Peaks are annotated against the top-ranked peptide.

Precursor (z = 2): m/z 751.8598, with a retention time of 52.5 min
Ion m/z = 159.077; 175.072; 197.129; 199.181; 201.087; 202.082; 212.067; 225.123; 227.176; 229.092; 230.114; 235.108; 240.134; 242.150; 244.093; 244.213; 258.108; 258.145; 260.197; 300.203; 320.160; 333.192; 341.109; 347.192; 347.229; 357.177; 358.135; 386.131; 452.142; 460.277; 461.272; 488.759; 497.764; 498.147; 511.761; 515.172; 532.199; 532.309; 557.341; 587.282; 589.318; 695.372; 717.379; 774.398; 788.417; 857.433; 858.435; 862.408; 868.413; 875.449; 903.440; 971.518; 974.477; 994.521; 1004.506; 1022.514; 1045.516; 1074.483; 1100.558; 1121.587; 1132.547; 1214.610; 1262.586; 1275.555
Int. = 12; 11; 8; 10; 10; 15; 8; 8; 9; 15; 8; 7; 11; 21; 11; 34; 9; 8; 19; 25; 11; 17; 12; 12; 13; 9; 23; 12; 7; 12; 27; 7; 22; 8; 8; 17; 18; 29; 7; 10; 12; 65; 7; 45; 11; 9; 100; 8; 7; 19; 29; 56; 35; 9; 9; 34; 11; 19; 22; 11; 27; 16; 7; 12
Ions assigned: 858.435 (y7); 695.372 (y6); 971.518 (y8); 532.309 (y5); 461.272 (y4); 358.135 (int(NNE)); 1100.558 (y9); 260.197 (y2); 532.199 (b5); 515.172 (b5-NH3); 1214.610 (y10); 347.229 (y3); 386.131 (b4-NH3); 175.072 (b2); 357.177 (int(NEL))
Possible sequences:
#1 SSNNELYYANSLK (prob. 99%)
Modifications: none
Chemical formula: C65H99N17O24
Theoretical neutral mass: 1501.7049 Da
Protein: V-type proton ATPase subunit a (EHI_074020, C4M2Z1)
Residues: 483-495
Species: Entamoeba histolytica
Residues whose order the peaks leave open: L12-K13

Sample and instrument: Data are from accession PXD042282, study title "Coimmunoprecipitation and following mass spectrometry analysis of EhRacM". In terms of species, the sample is from Entamoeba histolytica HM-1:IMSS. Conditions of this sample: strain: HM-1:IMSS; material: trophozoites; genotype: HA-EhRacM overexpression; treatment: DSP crosslinking; medium: BIS medium; extract: anti-HA co-immunoprecipitation eluate. The digestion used trypsin. Spectra from Orbitrap Fusion Lumos.